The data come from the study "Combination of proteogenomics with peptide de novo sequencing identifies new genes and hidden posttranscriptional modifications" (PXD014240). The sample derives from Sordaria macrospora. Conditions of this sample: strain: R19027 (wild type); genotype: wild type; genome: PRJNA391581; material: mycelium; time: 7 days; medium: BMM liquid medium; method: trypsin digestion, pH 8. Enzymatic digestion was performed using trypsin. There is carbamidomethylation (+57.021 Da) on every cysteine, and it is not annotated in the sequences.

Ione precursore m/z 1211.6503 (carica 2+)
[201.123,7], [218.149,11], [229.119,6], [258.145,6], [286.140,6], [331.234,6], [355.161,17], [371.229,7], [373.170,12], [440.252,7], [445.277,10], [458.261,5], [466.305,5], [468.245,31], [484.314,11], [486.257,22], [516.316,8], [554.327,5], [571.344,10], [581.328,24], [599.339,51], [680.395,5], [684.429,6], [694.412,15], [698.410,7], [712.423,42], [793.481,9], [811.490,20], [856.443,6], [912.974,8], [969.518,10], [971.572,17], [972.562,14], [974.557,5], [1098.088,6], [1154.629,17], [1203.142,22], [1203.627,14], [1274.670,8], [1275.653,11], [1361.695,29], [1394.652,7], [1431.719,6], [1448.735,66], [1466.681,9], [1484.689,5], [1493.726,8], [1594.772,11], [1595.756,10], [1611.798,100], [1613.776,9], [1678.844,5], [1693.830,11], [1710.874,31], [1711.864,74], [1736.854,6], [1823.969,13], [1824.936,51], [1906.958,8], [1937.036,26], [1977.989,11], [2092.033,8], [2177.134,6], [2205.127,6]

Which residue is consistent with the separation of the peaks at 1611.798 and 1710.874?
Here the gap is 99.076, a match for valine (V) with its residue mass of 99.068.

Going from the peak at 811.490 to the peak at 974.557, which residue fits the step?
Between the peaks lies a gap of 163.067, matching tyrosine (Y), for which the residue mass is 163.063.

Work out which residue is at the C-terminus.
It is lysine (K).

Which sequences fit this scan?
1. DLGSLLLVYSSTSDREGLANLAK: firm, 99%

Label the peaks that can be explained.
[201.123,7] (a2), [218.149,11] (y2), [229.119,6] (b2), [258.145,6] (a3), [286.140,6] (b3), [331.234,6] (y3), [355.161,17] (b4-H2O), [371.229,7] (LGSL internal), [373.170,12] (b4), [440.252,7] (?), [445.277,10] (y4), [458.261,5] (a5), [466.305,5] (?), [468.245,31] (b5-H2O), [484.314,11] (?), [486.257,22] (b5), [516.316,8] (y5), [554.327,5] (?), [571.344,10] (a6), [581.328,24] (b6-H2O), [599.339,51] (b6), [680.395,5] (?), [684.429,6] (a7), [694.412,15] (b7-H2O), [698.410,7] (?), [712.423,42] (b7), [793.481,9] (b8-H2O), [811.490,20] (b8), [856.443,6] (?), [912.974,8] (?), [969.518,10] (?), [971.572,17] (y9), [972.562,14] (?), [974.557,5] (b9), [1098.088,6] (?), [1154.629,17] (?), [1203.142,22] (parent-NH3++), [1203.627,14] (?), [1274.670,8] (y12), [1275.653,11] (?), [1361.695,29] (y13), [1394.652,7] (?), [1431.719,6] (y14-NH3), [1448.735,66] (y14), [1466.681,9] (?), [1484.689,5] (?), [1493.726,8] (?), [1594.772,11] (y15-NH3), [1595.756,10] (?), [1611.798,100] (y15), [1613.776,9] (?), [1678.844,5] (?), [1693.830,11] (y16-NH3), [1710.874,31] (y16), [1711.864,74] (?), [1736.854,6] (b16), [1823.969,13] (y17), [1824.936,51] (?), [1906.958,8] (b18), [1937.036,26] (y18), [1977.989,11] (b19), [2092.033,8] (b20), [2177.134,6] (y21-NH3), [2205.127,6] (b21)

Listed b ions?
b2, b3, b4, b5, b6, b7, b8, b9, b16, b18, b19, b20 and b21.

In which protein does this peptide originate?
Coatomer subunit beta' (SMACR_03013, A0A8S8ZFS9), residues 697 to 719.

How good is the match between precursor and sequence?
That is an error of +4.5 ppm, since the calculated m/z is 1211.6448.